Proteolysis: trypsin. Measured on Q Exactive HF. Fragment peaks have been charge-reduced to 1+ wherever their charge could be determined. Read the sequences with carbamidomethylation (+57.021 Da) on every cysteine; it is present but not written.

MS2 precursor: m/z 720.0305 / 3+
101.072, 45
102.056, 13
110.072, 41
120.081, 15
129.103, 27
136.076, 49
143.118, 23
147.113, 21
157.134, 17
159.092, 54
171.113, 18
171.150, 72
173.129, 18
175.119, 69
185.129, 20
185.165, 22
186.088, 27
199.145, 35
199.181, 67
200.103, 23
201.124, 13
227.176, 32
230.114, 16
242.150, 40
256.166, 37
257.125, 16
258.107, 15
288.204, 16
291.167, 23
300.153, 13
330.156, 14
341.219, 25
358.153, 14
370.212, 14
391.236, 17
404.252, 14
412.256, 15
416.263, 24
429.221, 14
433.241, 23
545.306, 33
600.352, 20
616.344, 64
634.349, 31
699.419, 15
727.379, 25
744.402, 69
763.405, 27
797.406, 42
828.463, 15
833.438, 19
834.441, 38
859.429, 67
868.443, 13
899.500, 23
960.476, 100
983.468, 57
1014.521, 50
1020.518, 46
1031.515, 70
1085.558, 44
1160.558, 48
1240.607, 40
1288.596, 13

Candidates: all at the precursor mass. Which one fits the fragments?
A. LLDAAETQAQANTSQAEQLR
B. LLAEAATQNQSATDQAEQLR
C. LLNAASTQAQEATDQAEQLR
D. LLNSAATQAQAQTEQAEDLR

C, namely LLNAASTQAQEATDQAEQLR. A count of matched b and y ions gives 7 for A, 10 for B, 13 for C and 6 for D.

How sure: 0.99
Peak labels: y1 = 175.119 | y2 = 288.204 | y3 = 416.263 | y4 = 545.306 | y5 = 616.344 | y6 = 744.402 | y7 = 859.429 | y8 = 960.476 | y9 = 1031.515 | y10 = 1160.558 | b2 = 227.176 | b3 = 341.219 | b4 = 412.256 | y6-NH3 = 727.379 | a2 = 199.181 | internal-AAS = 230.114 | internal-NAA = 257.125 | internal-LNAA = 370.212 | Imm-Q = 101.072 | Imm-E = 102.056